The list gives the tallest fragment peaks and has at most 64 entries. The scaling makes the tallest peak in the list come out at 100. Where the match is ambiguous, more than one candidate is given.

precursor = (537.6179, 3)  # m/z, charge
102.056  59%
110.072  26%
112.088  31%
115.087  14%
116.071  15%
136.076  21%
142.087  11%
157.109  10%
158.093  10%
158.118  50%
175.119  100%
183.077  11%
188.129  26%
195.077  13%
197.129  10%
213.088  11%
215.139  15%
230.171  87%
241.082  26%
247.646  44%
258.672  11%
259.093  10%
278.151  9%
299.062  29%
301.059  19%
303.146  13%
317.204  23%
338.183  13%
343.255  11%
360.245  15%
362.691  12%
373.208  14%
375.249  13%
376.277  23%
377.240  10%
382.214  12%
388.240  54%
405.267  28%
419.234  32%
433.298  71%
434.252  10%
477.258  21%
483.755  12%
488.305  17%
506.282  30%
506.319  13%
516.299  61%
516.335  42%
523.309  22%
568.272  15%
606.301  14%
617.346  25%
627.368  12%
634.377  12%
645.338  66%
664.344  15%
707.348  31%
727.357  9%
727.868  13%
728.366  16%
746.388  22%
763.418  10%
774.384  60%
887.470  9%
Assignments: E immonium (102.056); R-NH3 immonium (112.088); Y immonium (136.076); y(1)-H2O (157.109); y(1)-NH3 (158.093); y(1) (175.119); cleaved tag (230.171); y(3)^2 (247.646); b(1) (317.204); a(2) (360.245); y(5)^2 (362.691); b(2) (388.240); y(6)^2 (419.234); y(3)-NH3 (477.258); y(7)^2 (483.755); a(3) (488.305); b(3) (516.299); y(4)-NH3 (606.301); a(4) (617.346); b(4) (645.338); y(5)-NH3 (707.348); a(5) (746.388); b(5) (774.384); b(6) (887.470)
Match: (tmt)-SAQEEITEYRR
Est. probability: 0.99
Modifications: a TMT 6/10/11-plex tag on the N-terminus; Calculated mass: 1609.8263 Da; Explained intensity: 53%; Bonds covered: 8 of 10; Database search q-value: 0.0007; Protein match: Neurofilament heavy polypeptide (Nefh, P19246); Species: Mus musculus

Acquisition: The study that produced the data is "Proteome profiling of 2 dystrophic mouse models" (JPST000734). Sample from Mus musculus. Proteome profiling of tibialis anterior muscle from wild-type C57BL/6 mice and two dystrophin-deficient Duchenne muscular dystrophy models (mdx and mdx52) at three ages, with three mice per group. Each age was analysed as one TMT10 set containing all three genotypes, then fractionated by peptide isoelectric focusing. The sample: strain: C57BL/6 background; material: tibialis anterior muscle; health: mixed: healthy and Duchenne muscular dystrophy models; time: 80 weeks of age; multiplexed genotypes: wild type, mdx, mdx52 (3 mice each); fraction: IEF fraction 67. The protein sample was treated with trypsin for digestion. Mass spectrometer Q Exactive, fragmentation HCD.